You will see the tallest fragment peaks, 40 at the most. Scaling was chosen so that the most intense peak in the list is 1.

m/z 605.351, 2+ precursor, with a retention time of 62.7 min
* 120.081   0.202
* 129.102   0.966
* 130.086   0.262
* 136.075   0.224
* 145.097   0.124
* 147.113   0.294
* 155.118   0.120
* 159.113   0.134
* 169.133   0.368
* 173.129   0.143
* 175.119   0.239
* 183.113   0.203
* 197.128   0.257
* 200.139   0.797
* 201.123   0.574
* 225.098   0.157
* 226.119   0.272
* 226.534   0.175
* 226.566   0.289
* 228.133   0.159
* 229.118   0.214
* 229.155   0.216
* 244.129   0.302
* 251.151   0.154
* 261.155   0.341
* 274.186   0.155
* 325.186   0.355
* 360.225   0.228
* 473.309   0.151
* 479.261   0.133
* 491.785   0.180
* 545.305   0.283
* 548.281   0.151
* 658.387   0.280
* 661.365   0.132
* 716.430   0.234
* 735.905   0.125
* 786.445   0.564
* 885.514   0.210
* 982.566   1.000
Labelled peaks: 175.119: y1 | 274.186: y2 | 545.305: y5 | 658.387: y6 | 786.445: y7 | 885.514: y8 | 982.566: y9 | 491.785: y9++ | 228.133: b2 | 325.186: b3 | 200.139: a2
Peptide: NLPVQIAAEVR
Confidence: very strong, 99%
Modifications: none | Elemental formula: C53H92N16O16 | Bond coverage: 7 of 10 | Protein's organism: Fervidobacterium pennivorans | Measured neutral mass: 1208.687 Da | Specificity: one end was not made by the enzyme

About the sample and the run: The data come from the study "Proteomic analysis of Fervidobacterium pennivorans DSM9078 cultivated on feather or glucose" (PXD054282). Taxon: Fervidobacterium pennivorans DSM 9078. Recorded for this sample: strain: DSM 9078; genome: CP003260. The protease used was trypsin. The instrument was Orbitrap Exploris 480.